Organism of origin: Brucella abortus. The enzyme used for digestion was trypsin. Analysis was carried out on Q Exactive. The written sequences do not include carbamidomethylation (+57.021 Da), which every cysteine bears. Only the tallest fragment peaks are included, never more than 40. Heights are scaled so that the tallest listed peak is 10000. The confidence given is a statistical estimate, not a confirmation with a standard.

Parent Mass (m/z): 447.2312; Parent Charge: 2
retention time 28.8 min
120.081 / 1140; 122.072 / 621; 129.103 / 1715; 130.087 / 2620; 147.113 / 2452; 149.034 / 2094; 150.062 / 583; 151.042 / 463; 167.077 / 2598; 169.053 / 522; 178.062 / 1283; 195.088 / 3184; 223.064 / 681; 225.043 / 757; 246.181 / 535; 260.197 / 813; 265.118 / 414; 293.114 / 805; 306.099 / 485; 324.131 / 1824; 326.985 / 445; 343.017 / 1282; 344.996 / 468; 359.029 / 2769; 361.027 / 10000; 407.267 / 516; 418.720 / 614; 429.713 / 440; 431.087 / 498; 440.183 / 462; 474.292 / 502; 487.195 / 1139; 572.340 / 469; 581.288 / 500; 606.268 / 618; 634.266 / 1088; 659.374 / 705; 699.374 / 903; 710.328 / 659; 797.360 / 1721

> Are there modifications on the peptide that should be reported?
None.

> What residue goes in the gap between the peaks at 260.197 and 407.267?
Difference 147.070, in line with phenylalanine (F) (residue mass 147.068).

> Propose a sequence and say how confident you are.
GHEYFLK
Match confidence: 99%

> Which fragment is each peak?
147.113	y1
260.197	y2
407.267	y3
699.374	y5
418.720	y6++
195.088	b2
324.131	b3
487.195	b4
634.266	b5
129.103	y1-H2O
130.087	y1-NH3
606.268	a5
440.183	int EYF
120.081	imm(F)

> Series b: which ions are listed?
b2, b3, b4 and b5.

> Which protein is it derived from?
nitrate reductase (quinone) (narG, Q577B4), residues 725 to 731.